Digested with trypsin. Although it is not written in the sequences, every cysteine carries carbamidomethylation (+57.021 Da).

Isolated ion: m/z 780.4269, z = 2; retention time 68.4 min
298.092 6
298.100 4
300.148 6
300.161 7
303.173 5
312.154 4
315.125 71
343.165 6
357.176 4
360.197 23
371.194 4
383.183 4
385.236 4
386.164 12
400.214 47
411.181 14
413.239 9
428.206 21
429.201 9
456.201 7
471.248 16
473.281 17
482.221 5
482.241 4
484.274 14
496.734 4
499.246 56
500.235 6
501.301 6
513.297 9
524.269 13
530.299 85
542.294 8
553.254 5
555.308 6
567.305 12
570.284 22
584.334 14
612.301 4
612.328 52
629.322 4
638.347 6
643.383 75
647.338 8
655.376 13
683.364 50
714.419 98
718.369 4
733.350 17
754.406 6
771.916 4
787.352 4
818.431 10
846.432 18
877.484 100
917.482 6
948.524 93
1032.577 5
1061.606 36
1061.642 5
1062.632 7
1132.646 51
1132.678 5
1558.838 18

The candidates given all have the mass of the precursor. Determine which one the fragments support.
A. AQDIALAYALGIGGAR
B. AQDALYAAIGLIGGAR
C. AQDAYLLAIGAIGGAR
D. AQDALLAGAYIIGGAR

Which one? A, AQDIALAYALGIGGAR.

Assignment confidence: 0.99
Fragment assignments: b3-17 = 298.100, y3 = 303.173, b3 = 315.125, y4-17 = 343.165, int. QDI = 357.176, y4 = 360.197, a4 = 400.214, b4-17 = 411.181, int. DIAL = 413.239, b4 = 428.206, a5 = 471.248, y5 = 473.281, b5-17 = 482.221, b5 = 499.246, y6 = 530.299, a6 = 584.334, b6 = 612.328, y7 = 643.383, a7 = 655.376, b7 = 683.364, y8 = 714.419, p-17(2+) = 771.916, a8 = 818.431, b8 = 846.432, y9 = 877.484, b9 = 917.482, y10 = 948.524, y11 = 1061.606, y12 = 1132.646